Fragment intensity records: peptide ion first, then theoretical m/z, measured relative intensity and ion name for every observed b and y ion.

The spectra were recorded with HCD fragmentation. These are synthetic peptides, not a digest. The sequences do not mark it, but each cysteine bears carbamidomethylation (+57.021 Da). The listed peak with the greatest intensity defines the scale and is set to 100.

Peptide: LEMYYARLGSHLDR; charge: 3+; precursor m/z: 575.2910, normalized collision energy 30
175.119	13	y1+
243.134	36	b2+
374.174	3	b3+
403.230	2	y3+
477.267	1	y8++
512.786	8	y9++
540.289	1	y4+
594.318	26	y10++
675.849	42	y11++
684.342	2	y6+
741.370	100	y12++
805.891	35	y13++

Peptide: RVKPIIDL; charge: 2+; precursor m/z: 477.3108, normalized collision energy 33
132.102	17	y1+
241.166	17	b4++
247.129	50	y2+
256.177	7	b2+
297.708	38	b5++
354.250	34	b6++
360.213	8	y3+
384.272	44	b3+
411.763	59	b7++
481.325	4	b4+
570.350	5	y5+
594.409	100	b5+
707.493	37	b6+
822.520	22	b7+

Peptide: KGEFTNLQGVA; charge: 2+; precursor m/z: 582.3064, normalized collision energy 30
186.124	2	b2+
189.123	12	y2+
246.145	6	y3+
282.145	3	b5++
315.166	3	b3+
339.166	4	b6++
374.203	2	y4+
395.708	17	b7++
459.738	9	b8++
462.235	8	b4+
488.248	52	b9++
563.282	6	b5+
677.325	28	b6+
790.409	31	b7+
918.468	30	b8+
975.489	100	b9+
1074.558	2	b10+

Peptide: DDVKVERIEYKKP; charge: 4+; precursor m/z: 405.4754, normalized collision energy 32
116.071	100	y1+
231.061	19	b2+
244.166	21	y2+
268.166	34	y4++
311.855	2	y7+++
330.130	2	b3+
354.870	2	y8+++
372.261	5	y3+
387.892	15	y9+++
421.722	4	b7++
430.591	28	y10+++
463.614	25	y11+++
467.279	4	y7++
501.956	13	y12+++
531.801	13	y8++
535.324	2	y4+
542.785	5	b9++
581.335	28	y9++
645.382	17	y10++
664.366	2	y5+
688.364	1	b11++

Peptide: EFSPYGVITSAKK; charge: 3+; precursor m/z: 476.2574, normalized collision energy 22
267.666	2	y5++
277.118	2	b2+
324.208	5	y6++
402.253	7	y8++
433.277	2	y4+
483.785	9	y9++
532.311	100	y10++
534.325	8	y5+
575.827	60	y11++
647.409	5	y6+
649.361	2	y12++
681.288	1	b6+
780.356	1	b7+
803.499	4	y8+
966.562	1	y9+

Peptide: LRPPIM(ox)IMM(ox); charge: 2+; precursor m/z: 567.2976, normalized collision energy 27
166.053	100	y1+
270.192	74	b2+
297.094	71	y2+
362.712	60	b6++
410.178	12	y3+
419.254	49	b7++
484.775	18	b8++
557.213	5	y4+
577.382	18	b5+
724.417	56	b6+
837.502	89	b7+
864.403	95	y7+
968.542	79	b8+
1020.504	2	y8+

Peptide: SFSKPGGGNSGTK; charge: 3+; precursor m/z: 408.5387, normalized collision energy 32
147.113	9	y1+
235.108	7	b2+
248.160	3	y2+
305.182	3	y3+
387.691	65	y9++
392.214	7	y4+
451.738	7	y10++
495.254	4	y11++
506.257	2	y5+
563.278	3	y6+
568.788	2	y12++
620.300	11	y7+
677.321	33	y8+
774.374	100	y9+

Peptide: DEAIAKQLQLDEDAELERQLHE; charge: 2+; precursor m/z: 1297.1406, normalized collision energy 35
245.077	72	b2+
285.119	13	y2+
316.114	100	b3+
429.198	18	b4+
500.235	7	b5+
526.262	1	y4+
628.330	1	b6+
682.363	9	y5+
756.389	9	b7+
811.406	2	y6+
869.473	2	b8+
924.490	5	y7+
1053.532	2	y8+
1124.569	11	y9+
1239.596	2	y10+

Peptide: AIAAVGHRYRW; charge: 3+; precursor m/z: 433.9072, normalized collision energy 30
185.128	7	b2+
205.097	4	y1+
256.166	2	b3+
437.725	2	y6++
487.259	4	y7++
522.778	13	y8++
558.297	100	y9++
614.839	4	y10++

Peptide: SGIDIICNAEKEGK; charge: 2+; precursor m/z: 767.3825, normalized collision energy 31
145.061	3	b2+
147.113	23	y1+
204.134	22	y2+
258.145	26	b3+
333.177	16	y3+
373.172	100	b4+
461.272	22	y4+
486.256	44	b5+
524.758	7	y9++
581.300	16	y10++
590.314	9	y5+
638.814	30	y11++
661.352	11	y6+
694.330	8	b13++
695.356	10	y12++
723.867	8	y13++
759.371	16	b7+
775.394	25	y7+
935.425	98	y8+
944.451	7	b9+
1048.509	93	y9+
1073.493	6	b10+
1161.593	27	y10+
1276.620	28	y11+
1330.631	10	b12+

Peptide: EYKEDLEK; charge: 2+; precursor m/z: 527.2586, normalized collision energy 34
147.113	100	y1+
276.155	32	y2+
381.206	7	y6++
389.239	22	y3+
504.266	17	y4+
633.309	36	y5+
665.278	6	b5+
761.404	35	y6+

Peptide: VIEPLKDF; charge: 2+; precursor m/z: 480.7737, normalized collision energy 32
166.086	20	y1+
213.160	75	b2+
281.113	9	y2+
310.176	15	y5++
342.202	7	b3+
409.208	75	y3+
522.292	17	y4+
619.345	100	y5+
748.388	27	y6+
861.472	6	y7+